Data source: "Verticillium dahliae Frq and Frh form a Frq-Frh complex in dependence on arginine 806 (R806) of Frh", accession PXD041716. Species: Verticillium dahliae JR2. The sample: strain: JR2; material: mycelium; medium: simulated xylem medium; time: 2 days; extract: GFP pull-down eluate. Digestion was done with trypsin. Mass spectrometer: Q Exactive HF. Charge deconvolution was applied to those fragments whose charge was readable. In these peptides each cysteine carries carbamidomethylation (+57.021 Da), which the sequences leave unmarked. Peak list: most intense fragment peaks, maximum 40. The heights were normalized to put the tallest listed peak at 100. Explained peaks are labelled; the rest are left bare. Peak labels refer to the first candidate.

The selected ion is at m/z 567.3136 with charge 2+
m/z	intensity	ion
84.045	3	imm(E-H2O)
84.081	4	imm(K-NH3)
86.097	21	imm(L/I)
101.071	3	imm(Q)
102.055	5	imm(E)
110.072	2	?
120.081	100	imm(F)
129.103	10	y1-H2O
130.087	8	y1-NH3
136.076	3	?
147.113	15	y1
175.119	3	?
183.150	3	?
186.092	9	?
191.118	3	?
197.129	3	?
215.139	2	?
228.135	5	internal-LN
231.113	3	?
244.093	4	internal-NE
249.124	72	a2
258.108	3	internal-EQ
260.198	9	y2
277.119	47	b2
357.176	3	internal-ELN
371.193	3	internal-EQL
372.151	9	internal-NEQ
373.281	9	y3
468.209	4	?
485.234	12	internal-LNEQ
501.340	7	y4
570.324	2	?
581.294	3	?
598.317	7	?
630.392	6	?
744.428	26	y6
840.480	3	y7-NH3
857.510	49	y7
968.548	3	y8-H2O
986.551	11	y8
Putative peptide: FELNEQLLK
Estimated probability: 99%
Modifications: none
Molecular formula: C52H84N12O16
Mass error: -0.2 ppm
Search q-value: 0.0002
Precursor neutral mass: 1132.613 Da